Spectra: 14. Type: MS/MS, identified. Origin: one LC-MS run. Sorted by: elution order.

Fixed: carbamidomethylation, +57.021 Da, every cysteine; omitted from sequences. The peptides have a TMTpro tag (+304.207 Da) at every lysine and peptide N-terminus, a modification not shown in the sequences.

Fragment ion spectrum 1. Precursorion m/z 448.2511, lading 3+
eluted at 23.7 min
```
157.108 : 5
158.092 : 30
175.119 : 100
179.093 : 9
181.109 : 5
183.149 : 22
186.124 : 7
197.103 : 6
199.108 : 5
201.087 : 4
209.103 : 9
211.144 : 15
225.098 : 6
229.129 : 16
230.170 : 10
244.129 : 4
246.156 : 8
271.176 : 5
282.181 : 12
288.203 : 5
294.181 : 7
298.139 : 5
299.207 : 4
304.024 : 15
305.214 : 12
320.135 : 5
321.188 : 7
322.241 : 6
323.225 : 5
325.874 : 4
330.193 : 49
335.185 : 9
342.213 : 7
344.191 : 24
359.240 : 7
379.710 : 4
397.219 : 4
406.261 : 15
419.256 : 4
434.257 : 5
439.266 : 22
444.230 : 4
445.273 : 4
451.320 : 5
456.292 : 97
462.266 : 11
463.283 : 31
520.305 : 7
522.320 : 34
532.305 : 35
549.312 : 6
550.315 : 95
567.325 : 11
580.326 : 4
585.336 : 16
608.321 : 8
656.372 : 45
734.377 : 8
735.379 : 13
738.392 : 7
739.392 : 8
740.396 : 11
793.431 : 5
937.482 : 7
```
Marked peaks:
y1 +R 175.119
y2 +A 246.156
y3 +L 359.240
y4 +P 456.292
y5 +E 585.336
y6 +A 656.372
y7 +H 793.431
y7(2+) 397.219
y9 +GS 937.482
b1 +T 406.261
b2 +G 463.283
b3 +S 550.315
b4(2+) +H 344.191
b5(2+) +A 379.710
b6(2+) +E 444.230
y1-18 157.108
y1-17 158.092
y2-17 229.129
y3-17 342.213
y4-17 439.266
y5-18 567.325
b2-18 445.273
b3-18 532.305
b4-18(2+) 335.185
b5-18 740.396
a3 522.320
internal HA-28 181.109
internal PL-28 183.149
internal SH-28 197.103
internal AE 201.087
internal HA 209.103
internal PL 211.144
internal SH 225.098
internal PLA 282.181
internal AEP 298.139
tag ion 305.214
Plausible peptides:
* TGSHAEPLAR (confidence 99%)
Monoisotopic mass: 1341.7326 Da | Error: -0.8 ppm | Intensity explained: 76% | Observed mass: 1341.731 Da

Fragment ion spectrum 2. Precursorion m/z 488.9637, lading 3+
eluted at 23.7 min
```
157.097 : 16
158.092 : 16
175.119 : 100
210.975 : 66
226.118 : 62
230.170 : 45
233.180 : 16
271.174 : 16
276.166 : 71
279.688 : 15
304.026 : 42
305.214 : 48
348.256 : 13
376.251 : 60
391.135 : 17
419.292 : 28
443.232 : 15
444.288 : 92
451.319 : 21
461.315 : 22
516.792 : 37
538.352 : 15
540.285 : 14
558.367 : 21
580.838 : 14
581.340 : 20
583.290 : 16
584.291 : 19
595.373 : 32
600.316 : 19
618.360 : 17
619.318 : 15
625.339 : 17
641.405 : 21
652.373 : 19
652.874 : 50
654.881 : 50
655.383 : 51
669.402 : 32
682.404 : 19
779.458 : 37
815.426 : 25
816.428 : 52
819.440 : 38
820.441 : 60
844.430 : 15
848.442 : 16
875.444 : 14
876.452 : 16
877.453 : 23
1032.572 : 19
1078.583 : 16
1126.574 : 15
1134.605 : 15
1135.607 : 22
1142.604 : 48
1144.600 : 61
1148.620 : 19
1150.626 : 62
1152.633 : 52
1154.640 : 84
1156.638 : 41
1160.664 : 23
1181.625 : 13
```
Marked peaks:
y1 +K 451.319
y2 +S 538.352
y3 +G 595.373
y4 +S 682.404
y5 +P 779.458
b1 +R 461.315
b2 +P 558.367
b2(2+) 279.688
b2-17(2+) 271.174
b3-17 669.402
tag ion 305.214
Plausible peptides:
* RPQPSGSK (confidence 90%)
Monoisotopic mass: 1463.8706 Da | Error: -0.9 ppm | Intensity explained: 13% | Taxon: Rattus norvegicus | Observed mass: 1463.869 Da

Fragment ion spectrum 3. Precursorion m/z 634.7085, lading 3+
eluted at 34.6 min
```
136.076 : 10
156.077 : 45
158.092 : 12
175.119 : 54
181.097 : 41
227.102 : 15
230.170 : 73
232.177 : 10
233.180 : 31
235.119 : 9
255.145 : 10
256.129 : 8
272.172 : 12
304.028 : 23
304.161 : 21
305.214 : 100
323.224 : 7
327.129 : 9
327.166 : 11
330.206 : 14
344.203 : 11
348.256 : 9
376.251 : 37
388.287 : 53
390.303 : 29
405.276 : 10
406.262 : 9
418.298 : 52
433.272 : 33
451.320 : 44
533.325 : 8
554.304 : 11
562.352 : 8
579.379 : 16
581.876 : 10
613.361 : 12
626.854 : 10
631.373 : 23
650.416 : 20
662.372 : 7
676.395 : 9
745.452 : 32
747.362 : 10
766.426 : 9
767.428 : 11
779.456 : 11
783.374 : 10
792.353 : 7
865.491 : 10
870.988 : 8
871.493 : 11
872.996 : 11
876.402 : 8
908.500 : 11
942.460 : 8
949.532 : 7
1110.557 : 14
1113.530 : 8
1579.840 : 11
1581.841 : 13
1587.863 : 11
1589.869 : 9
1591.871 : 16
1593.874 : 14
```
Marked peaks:
y1 +K 451.320
y2 +Q 579.379
y3 +A 650.416
y4 +E 779.456
y5 +E 908.500
b1 +Q 433.272
b5(2+) 626.854
b6(2+) +A 662.372
y2-17 562.352
a1 405.276
tag ion 305.214
Plausible peptides:
* QKEEEAQK (confidence 90%)
Monoisotopic mass: 1901.1040 Da | Error: -0.2 ppm | Intensity explained: 23% | Taxon: Rattus norvegicus | Observed mass: 1901.104 Da

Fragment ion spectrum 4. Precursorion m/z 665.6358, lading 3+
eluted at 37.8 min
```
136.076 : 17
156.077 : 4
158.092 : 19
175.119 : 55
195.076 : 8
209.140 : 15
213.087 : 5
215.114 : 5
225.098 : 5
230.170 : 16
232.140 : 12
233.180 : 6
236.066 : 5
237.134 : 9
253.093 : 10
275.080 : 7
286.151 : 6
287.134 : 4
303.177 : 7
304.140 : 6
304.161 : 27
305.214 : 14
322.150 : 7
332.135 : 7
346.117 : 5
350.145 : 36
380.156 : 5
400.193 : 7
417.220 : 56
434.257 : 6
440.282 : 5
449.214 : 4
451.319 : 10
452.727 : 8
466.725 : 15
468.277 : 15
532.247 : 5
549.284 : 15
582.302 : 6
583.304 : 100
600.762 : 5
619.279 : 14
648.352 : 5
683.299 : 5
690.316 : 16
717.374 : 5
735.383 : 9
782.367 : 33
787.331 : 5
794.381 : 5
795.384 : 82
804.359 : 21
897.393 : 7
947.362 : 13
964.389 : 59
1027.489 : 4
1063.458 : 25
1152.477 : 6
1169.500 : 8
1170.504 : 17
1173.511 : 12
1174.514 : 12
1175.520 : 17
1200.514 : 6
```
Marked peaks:
y1 +R 175.119
y2 +G 232.140
y3 +A 303.177
y4 +N 417.220
y5 +D 532.247
y6 +S 619.279
y7 +A 690.316
y8 +N 804.359
y9 +C 964.389
y10 +V 1063.458
y11 +H 1200.514
y11(2+) 600.762
b1 +Y 468.277
b2 +D 583.304
b4 +PD 795.384
b5(2+) +H 466.725
y1-17 158.092
y2-17 215.114
y3-17 286.151
y4-17 400.193
y8-17 787.331
y9-17 947.362
a1 440.282
internal HV-28 209.140
internal DP 213.087
internal DH-28 225.098
internal HV 237.134
internal DH 253.093
internal CN 275.080
internal CNA 346.117
internal PDH 350.145
internal PDHV 449.214
Y immonium 136.076
tag ion 305.214
Plausible peptides:
* YDPDHVCNASDNAGR (confidence 99%)
Monoisotopic mass: 1993.8873 Da | Error: -0.9 ppm | Intensity explained: 70% | Observed mass: 1993.886 Da

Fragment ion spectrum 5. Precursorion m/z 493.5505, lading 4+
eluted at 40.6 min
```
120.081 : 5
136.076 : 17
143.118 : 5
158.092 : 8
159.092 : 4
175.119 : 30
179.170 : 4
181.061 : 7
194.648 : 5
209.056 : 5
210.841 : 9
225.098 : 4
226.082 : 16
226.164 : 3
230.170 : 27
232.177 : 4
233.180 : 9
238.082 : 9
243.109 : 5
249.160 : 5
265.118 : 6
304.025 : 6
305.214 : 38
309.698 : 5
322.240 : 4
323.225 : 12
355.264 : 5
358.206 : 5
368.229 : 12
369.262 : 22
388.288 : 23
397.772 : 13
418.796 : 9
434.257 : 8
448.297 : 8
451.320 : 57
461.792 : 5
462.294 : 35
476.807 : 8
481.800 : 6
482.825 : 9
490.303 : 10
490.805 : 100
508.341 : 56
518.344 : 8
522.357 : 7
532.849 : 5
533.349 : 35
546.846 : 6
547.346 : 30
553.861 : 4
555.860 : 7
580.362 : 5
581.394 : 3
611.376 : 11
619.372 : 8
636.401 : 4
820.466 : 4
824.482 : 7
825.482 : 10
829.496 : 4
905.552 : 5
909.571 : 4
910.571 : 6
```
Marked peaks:
y1 +K 451.320
y1(2+) 226.164
y2 +G 508.341
y3 +Q 636.401
b1(2+) +K 369.262
b2(2+) +G 397.772
b3(2+) +E 462.294
b4(2+) +G 490.805
b5(2+) +L 547.346
b6(2+) +Q 611.376
y3-17 619.372
b4-18(2+) 481.800
internal QN 243.109
tag ion 305.214
Plausible peptides:
* KGEGLQNQGK (confidence 99%)
Monoisotopic mass: 1970.1731 Da | Error: -0.1 ppm | Intensity explained: 47% | Taxon: Rattus norvegicus | Observed mass: 1970.173 Da

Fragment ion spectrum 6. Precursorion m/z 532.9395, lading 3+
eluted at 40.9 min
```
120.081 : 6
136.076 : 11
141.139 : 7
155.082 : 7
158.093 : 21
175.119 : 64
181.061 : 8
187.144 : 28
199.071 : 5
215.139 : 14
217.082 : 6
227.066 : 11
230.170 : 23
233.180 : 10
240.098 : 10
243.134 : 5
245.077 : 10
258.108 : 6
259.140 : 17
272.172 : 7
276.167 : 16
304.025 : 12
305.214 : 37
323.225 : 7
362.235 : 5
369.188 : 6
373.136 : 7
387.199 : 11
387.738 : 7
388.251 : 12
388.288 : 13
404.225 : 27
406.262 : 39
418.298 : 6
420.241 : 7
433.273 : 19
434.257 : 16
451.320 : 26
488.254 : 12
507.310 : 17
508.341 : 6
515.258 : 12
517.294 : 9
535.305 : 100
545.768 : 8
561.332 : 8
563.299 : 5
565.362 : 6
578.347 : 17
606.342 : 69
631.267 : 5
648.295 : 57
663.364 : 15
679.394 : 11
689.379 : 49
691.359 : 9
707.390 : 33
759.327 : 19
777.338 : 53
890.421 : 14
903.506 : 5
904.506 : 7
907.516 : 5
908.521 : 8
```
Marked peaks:
y1 +R 175.119
y2 +T 276.167
y3 +Q 404.225
y5 +DE 648.295
y6 +E 777.338
y7 +L 890.421
b1 +T 406.262
b2 +E 535.305
b3 +A 606.342
b4 +T 707.390
y1-17 158.093
y2-17 259.140
y3-17 387.199
y4-18 515.258
y5-17 631.267
y6-18 759.327
b2-18 517.294
b4-18 689.379
a2 507.310
a3 578.347
a4 679.394
internal TL-28 187.144
internal TL 215.139
internal ED-28 217.082
internal ED-18 227.066
internal EQ-18 240.098
internal LE 243.134
internal ED 245.077
internal EQ 258.108
internal DEQ 373.136
tag ion 305.214
Plausible peptides:
* TEATLEDEQTR (confidence 99%)
Monoisotopic mass: 1595.7963 Da | Error: +0.2 ppm | Intensity explained: 72% | Taxon: Rattus norvegicus | Observed mass: 1595.797 Da

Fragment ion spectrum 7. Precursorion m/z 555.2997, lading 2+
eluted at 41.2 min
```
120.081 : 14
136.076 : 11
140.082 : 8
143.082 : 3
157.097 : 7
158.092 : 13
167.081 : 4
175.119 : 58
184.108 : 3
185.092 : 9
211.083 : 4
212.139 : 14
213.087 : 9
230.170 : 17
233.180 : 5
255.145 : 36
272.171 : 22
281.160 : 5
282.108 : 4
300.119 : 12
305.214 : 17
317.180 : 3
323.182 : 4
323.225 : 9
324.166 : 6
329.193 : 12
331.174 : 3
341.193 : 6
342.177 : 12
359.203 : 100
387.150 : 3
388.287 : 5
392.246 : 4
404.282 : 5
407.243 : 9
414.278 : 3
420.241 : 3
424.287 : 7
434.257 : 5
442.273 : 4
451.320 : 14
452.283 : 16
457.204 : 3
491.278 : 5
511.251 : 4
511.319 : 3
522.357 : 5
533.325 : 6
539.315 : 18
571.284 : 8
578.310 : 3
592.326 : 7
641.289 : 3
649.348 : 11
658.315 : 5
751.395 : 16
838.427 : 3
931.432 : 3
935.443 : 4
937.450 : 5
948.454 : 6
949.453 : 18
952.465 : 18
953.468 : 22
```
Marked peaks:
y1 +R 175.119
y2 +P 272.171
y3 +S 359.203
y5 +PD 571.284
y6 +S 658.315
b1 +F 452.283
b2 +S 539.315
b4 +PD 751.395
b5 +S 838.427
y1-17 158.092
y2-17 255.145
y3-18 341.193
y3-17 342.177
y4-17 457.204
y6-17 641.289
a1 424.287
a2 511.319
internal SP-28 157.097
internal SP-18 167.081
internal SP 185.092
internal PD 213.087
internal SPD-18 282.108
internal SPD 300.119
internal SPDS 387.150
F immonium 120.081
tag ion 305.214
Plausible peptides:
* FSPDSPR (confidence 98%)
Monoisotopic mass: 1108.5838 Da | Error: +1.0 ppm | Intensity explained: 60% | Observed mass: 1108.585 Da

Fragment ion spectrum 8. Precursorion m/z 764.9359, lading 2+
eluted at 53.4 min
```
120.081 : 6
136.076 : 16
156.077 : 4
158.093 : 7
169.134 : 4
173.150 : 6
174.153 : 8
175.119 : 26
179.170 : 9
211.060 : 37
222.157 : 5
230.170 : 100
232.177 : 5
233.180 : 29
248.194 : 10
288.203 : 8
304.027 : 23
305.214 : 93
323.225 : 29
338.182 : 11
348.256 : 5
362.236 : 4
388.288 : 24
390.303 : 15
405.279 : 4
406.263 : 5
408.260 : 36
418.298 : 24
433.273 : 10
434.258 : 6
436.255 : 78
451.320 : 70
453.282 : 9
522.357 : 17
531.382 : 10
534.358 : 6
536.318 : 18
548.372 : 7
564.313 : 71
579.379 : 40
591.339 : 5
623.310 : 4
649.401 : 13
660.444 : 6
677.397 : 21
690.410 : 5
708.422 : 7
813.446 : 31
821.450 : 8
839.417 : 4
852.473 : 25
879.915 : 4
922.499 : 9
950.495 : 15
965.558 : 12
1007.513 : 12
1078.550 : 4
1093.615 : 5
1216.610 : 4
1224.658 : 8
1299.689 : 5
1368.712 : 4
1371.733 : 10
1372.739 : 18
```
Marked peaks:
y1 +K 451.320
y2 +A 522.357
y3 +G 579.379
y4 +E 708.422
y6 +SG 852.473
y7 +L 965.558
y8 +Q 1093.615
b1 +M 436.255
b2 +Q 564.313
b3 +L 677.397
b5 +SG 821.450
b6 +E 950.495
b7 +G 1007.513
b8 +A 1078.550
y4-18 690.410
a1 408.260
a2 536.318
a3 649.401
a6 922.499
tag ion 305.214
Plausible peptides:
* MQLSGEGAK (confidence 99%)
Monoisotopic mass: 1527.8576 Da | Error: -0.2 ppm | Intensity explained: 49% | Taxon: Rattus norvegicus | Observed mass: 1527.857 Da

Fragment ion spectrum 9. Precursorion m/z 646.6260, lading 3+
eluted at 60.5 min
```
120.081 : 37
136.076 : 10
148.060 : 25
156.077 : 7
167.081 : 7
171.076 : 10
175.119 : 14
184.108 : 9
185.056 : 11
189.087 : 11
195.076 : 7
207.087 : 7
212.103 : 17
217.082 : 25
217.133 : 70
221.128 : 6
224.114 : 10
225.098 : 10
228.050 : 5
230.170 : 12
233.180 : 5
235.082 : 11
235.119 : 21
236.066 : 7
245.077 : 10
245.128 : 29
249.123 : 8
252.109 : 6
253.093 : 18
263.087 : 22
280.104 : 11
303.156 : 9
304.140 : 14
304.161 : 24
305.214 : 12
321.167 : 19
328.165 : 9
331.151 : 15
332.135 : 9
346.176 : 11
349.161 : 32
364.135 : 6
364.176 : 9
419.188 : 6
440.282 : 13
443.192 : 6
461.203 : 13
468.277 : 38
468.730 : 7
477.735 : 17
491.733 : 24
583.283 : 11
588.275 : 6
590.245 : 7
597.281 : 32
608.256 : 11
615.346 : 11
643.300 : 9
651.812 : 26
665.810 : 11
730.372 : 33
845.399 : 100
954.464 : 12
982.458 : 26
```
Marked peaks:
y1 +E 148.060
y2 +D 263.087
y3 +T 364.135
y5 +PF 608.256
b1 +Y 468.277
b2 +F 615.346
b3 +D 730.372
b4 +D 845.399
b5 +H 982.458
b5(2+) 491.733
b7(2+) +PN 597.281
b8(2+) +H 665.810
y2-18 245.077
y5-18 590.245
b7-18(2+) 588.275
a1 440.282
a5 954.464
internal PN-28 184.108
internal TD-28 189.087
internal PN 212.103
internal TD 217.082
internal PF-28 217.133
internal FT-28 221.128
internal NH-28 224.114
internal DH-28 225.098
internal HP 235.119
internal PF 245.128
internal FT 249.123
internal NH 252.109
internal DH 253.093
internal PFT-18 328.165
internal PFT 346.176
internal HPN 349.161
internal PFTD 461.203
F immonium 120.081
Y immonium 136.076
tag ion 305.214
Plausible peptides:
* YFDDHPNHPFTDE (confidence 99%)
Monoisotopic mass: 1936.8552 Da | Error: +0.5 ppm | Intensity explained: 72% | Taxon: Rattus norvegicus | Observed mass: 1936.856 Da

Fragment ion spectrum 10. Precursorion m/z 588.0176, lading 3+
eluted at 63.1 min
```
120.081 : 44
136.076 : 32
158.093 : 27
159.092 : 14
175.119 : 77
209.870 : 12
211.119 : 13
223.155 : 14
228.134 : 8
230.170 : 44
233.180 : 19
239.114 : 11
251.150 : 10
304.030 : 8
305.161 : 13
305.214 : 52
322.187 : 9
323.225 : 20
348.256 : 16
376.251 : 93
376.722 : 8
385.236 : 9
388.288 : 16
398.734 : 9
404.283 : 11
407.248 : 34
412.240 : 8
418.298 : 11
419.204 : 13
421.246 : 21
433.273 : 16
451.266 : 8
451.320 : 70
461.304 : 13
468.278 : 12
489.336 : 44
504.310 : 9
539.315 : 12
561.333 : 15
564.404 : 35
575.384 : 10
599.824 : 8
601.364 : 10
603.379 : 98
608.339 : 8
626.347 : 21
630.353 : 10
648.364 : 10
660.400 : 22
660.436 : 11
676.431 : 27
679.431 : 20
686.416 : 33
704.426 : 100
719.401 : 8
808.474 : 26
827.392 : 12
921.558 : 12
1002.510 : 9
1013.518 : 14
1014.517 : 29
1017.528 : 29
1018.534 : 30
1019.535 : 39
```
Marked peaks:
y1 +K 451.320
y2 +L 564.404
y3 +D 679.431
y4 +E 808.474
y5 +I 921.558
b1 +A 376.251
b2 +L 489.336
b3 +N 603.379
b4 +T 704.426
b5(2+) +H 421.246
b8(2+) +IED 599.824
b4-18 686.416
b5-18(2+) 412.240
a1 348.256
a3 575.384
a4 676.431
tag ion 305.214
Plausible peptides:
* ALNTHIEDLK (confidence 99%)
Monoisotopic mass: 1761.0282 Da | Error: +1.6 ppm | Intensity explained: 45% | Observed mass: 1761.031 Da
Likely interfering peptide: AGAGSATLSMAYAGAR (3+, m/z 586.98): y1 175.119, b2 433.273, b3 504.310, b4 561.333, b5 648.364, b6 719.401

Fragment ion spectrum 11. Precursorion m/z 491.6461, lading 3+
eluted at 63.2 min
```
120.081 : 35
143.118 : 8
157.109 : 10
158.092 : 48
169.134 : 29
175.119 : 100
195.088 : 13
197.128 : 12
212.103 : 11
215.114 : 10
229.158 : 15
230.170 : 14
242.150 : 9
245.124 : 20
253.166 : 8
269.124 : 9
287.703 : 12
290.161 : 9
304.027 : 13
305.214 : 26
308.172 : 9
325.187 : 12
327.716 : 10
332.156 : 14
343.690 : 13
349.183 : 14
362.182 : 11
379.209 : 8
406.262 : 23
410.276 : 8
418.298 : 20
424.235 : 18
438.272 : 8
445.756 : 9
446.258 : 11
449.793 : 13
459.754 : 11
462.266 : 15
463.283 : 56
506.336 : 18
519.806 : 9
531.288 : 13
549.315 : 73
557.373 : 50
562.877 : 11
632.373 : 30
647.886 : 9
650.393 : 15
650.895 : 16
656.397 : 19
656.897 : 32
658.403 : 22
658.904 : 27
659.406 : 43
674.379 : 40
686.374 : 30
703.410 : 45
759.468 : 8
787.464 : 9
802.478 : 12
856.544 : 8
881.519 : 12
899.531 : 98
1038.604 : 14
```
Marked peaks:
y1 +R 175.119
y3 +SS 349.183
y4 +L 462.266
y6 +GL 632.373
y7 +A 703.410
y8 +V 802.478
y9 +P 899.531
b1 +L 418.298
b2(2+) +R 287.703
b6(2+) 449.793
b7(2+) +L 506.336
b8(2+) +L 562.877
y1-18 157.109
y1-17 158.092
y2-17 245.124
y3-17 332.156
y9-18 881.519
y10-17 1038.604
y10-17(2+) 519.806
b2-17 557.373
b3-17(2+) 327.716
internal PV-28 169.134
internal PV 197.128
internal AGL 242.150
internal PVAG 325.187
internal PVAGL 438.272
tag ion 305.214
Plausible peptides:
* LRPVAGLLSSR (confidence 99%)
Monoisotopic mass: 1471.9159 Da | Error: +0.4 ppm | Intensity explained: 49% | Taxon: Rattus norvegicus | Observed mass: 1471.916 Da
Likely interfering peptide: TGPNLHGLFGR (3+, m/z 491.61): y3 379.209, b2 463.283, y5 549.315, b4 674.379, y6 686.374, b5 787.464

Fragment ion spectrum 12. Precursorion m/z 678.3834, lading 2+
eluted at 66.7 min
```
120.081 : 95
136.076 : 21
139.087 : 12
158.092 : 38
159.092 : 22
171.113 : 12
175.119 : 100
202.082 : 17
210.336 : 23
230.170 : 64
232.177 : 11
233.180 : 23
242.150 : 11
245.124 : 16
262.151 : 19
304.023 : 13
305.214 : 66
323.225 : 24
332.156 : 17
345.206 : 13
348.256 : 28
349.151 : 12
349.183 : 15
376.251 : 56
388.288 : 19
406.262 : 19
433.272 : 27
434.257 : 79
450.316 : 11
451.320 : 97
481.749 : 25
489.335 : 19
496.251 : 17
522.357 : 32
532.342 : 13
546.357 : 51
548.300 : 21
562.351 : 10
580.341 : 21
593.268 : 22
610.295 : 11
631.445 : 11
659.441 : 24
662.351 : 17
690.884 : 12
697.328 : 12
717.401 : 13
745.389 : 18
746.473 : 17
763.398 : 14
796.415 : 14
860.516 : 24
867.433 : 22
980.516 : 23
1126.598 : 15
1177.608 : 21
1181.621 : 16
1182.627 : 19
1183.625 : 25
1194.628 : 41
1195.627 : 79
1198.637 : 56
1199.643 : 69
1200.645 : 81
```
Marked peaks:
y1 +R 175.119
y2 +S 262.151
y3 +S 349.183
y4 +F 496.251
y5 +N 610.295
y6 +S 697.328
y8 +GL 867.433
y9 +L 980.516
b1 +A 376.251
b2 +L 489.335
b3 +G 546.357
b4 +L 659.441
b5 +S 746.473
b6 +N 860.516
y1-17 158.092
y2-17 245.124
y3-17 332.156
y5-17 593.268
a1 348.256
a4 631.445
internal SNF 349.151
F immonium 120.081
tag ion 305.214
Plausible peptides:
* ALGLSNFSSR (confidence 99%)
Monoisotopic mass: 1354.7530 Da | Error: -0.5 ppm | Intensity explained: 38% | Taxon: Rattus norvegicus | Observed mass: 1354.752 Da

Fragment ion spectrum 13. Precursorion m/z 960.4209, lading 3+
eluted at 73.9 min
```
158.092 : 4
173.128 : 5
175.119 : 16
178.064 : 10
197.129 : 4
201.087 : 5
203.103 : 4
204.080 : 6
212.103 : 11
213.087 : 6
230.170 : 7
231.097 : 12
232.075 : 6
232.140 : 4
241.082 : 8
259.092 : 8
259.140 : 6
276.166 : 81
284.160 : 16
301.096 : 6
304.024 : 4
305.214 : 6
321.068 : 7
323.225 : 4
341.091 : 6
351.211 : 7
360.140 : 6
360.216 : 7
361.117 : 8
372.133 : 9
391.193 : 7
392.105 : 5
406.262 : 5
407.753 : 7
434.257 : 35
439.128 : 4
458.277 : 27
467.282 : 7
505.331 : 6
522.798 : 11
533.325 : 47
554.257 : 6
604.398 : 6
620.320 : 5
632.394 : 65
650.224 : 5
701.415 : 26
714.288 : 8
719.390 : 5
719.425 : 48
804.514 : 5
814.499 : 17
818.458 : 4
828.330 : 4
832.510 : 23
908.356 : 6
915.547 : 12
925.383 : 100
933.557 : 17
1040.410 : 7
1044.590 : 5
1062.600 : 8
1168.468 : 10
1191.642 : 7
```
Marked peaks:
y1 +R 175.119
y2 +T 276.166
y3 +D 391.193
y4 +Y 554.257
y5 +C 714.288
y6 +N 828.330
y7 +P 925.383
y8 +D 1040.410
y10 +GA 1168.468
b1 +E 434.257
b2 +V 533.325
b3 +V 632.394
b4 +S 719.425
b5 +L 832.510
b6 +T 933.557
b7 +E 1062.600
b8 +E 1191.642
y1-17 158.092
y2-17 259.140
y7-17 908.356
b4-18 701.415
b5-18 814.499
b6-18 915.547
b7-18 1044.590
a1 406.262
a2 505.331
a3 604.398
a5 804.514
internal AE 201.087
internal TE-28 203.103
internal CA-28 204.080
internal PN 212.103
internal DP 213.087
internal TE 231.097
internal CA 232.075
internal EE-18 241.082
internal EE 259.092
internal CC 321.068
internal TEE 360.140
internal CAE 361.117
internal PNC 372.133
internal CCA 392.105
internal CYD 439.128
internal PNCYD 650.224
tag ion 305.214
Plausible peptides:
* EVVSLTEECCAEGADPNCYDTR (confidence 99%)
Monoisotopic mass: 2878.2380 Da | Error: +1.0 ppm | Intensity explained: 83% | Taxon: Rattus norvegicus | Observed mass: 2878.241 Da

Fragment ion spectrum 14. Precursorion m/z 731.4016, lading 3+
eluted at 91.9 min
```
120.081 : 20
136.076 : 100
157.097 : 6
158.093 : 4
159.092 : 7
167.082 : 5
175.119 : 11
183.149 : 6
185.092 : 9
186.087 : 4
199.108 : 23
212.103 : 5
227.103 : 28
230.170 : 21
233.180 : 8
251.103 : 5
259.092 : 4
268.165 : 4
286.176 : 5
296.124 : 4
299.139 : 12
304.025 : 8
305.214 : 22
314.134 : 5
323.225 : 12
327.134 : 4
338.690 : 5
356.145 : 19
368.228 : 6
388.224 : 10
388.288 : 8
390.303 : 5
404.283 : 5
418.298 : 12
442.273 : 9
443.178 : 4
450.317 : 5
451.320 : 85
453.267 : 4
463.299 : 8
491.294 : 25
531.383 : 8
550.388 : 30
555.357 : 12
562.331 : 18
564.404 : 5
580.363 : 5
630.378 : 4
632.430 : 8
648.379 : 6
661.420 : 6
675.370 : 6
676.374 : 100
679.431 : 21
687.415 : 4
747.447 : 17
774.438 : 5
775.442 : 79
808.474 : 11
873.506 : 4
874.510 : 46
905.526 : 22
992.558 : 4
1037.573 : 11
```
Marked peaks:
y1 +K 451.320
y2 +V 550.388
y3 +E 679.431
y4 +E 808.474
y5 +P 905.526
y5(2+) 453.267
y6 +S 992.558
b1 +W 491.294
b2 +A 562.331
b3 +N 676.374
b4 +V 775.442
b5 +V 874.510
b6 +Y 1037.573
y3-18 661.420
a1 463.299
a3 648.379
a4 747.447
internal SP-28 157.097
internal AN-28 158.093
internal SP-18 167.082
internal SP 185.092
internal AN 186.087
internal PE-28 199.108
internal PE 227.103
internal YS 251.103
internal EE 259.092
internal SPE-18 296.124
internal YY-28 299.139
internal SPE 314.134
internal YY 327.134
internal PEE 356.145
internal SPEE 443.178
Y immonium 136.076
W immonium 159.092
tag ion 305.214
Plausible peptides:
* WANVVYYSPEEVK (confidence 99%)
Monoisotopic mass: 2191.1811 Da | Error: +0.9 ppm | Intensity explained: 77% | Taxon: Rattus norvegicus | Observed mass: 2191.183 Da

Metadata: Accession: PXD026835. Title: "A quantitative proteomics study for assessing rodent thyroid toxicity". Sample origin: Rattus norvegicus. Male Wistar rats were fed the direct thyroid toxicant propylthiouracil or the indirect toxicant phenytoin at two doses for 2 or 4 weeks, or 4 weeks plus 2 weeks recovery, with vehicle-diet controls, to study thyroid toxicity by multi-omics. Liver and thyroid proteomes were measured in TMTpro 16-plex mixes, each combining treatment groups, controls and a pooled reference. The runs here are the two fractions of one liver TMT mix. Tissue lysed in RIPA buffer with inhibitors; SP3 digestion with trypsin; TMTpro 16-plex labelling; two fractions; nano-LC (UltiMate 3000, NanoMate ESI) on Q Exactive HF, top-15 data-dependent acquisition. Conditions of this sample: strain: Wistar (RjHan:WI), male; material: liver; fraction: 2. Digestion was done with trypsin. Acquisition details: instrument Q Exactive HF, fragmentation HCD.